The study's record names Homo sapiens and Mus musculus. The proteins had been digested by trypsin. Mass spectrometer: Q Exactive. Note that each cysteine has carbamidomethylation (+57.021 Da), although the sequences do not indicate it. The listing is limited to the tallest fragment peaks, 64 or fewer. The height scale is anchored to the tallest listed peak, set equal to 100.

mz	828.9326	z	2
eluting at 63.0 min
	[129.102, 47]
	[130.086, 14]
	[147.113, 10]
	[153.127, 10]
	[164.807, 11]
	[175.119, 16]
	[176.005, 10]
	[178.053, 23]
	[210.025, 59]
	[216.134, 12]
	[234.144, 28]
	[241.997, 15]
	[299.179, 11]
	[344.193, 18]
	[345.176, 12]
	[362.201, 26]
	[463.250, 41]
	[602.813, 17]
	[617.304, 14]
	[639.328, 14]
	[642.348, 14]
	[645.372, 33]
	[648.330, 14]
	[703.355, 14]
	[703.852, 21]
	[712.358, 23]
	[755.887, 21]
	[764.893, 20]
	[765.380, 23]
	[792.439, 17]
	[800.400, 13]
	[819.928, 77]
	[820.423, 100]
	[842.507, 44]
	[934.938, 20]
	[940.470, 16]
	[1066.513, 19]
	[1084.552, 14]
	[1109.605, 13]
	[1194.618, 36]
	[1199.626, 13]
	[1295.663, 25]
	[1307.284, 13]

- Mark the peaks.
  y1 (147.11) | y2 (234.14) | y3 (362.20) | y4 (463.25) | b5 (645.37) | b6 (792.44) | b8 (1066.51) | b9 (1194.62) | b10 (1295.66) | b10²⁺ (648.33) | b11²⁺ (712.36) | b12²⁺ (755.89) | y1-H2O (129.10) | y1-NH3 (130.09) | y2-H2O (216.13) | y3-H2O (344.19) | y3-NH3 (345.18) | b10-H2O²⁺ (639.33) | b11-H2O²⁺ (703.36) | b11-NH3²⁺ (703.85) | parent-H2O²⁺ (819.93) | parent-NH3²⁺ (820.42)

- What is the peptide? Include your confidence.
  1) LREFVFCNKTQSK (confident)

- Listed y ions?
  y1, y2, y3 and y4.

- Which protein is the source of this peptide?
  Large ribosomal subunit protein bL35m (MRPL35, Q9NZE8, Homo sapiens), residues 144 to 156.

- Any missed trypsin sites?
  The count is 2, after R2 and K9.